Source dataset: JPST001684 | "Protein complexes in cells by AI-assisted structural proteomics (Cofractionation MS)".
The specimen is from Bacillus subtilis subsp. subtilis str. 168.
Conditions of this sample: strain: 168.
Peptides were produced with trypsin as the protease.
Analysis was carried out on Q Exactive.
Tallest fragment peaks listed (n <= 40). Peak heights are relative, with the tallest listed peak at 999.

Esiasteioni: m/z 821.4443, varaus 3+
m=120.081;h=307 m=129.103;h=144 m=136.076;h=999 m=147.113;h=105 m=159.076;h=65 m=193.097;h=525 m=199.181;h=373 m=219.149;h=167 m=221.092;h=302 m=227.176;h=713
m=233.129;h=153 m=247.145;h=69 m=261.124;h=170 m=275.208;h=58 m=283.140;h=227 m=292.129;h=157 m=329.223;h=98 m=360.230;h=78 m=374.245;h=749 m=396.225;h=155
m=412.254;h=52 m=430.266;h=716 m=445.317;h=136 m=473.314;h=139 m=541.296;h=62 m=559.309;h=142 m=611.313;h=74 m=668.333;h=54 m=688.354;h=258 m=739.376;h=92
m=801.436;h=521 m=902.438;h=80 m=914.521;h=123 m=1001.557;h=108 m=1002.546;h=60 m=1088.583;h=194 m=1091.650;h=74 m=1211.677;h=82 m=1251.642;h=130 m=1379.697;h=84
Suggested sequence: LLFVPGQLSQGAYSSIIEEPSVK
Estimated probability: 0.99
Chemical formula: C113H180N26O35; Calculated monoisotopic mass: 2461.3104 Da; Share of listed intensity explained: 80%; Bonds covered: 13 of 22; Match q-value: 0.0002; Order not shown by the fragments: P5-Q10, G11-A12, P20-V22
Labelled peaks:
147.11 y1
430.27 y4
559.31 y5
688.35 y6
801.44 y7
914.52 y8
1001.56 y9
1088.58 y10
1251.64 y11
1379.70 y13
227.18 b2
374.25 b3
473.31 b4
1211.68 b12
129.10 y1-H2O
412.25 y4-H2O
541.30 y5-H2O
199.18 a2
445.32 a4
219.15 int(FV-CO)
247.15 int(FV)
283.14 int(PGQ)
292.13 int(GAY)
360.23 int(LFV)
396.23 int(PGQL)
611.31 int(PGQLSQ)
120.08 Imm-F
136.08 Imm-Y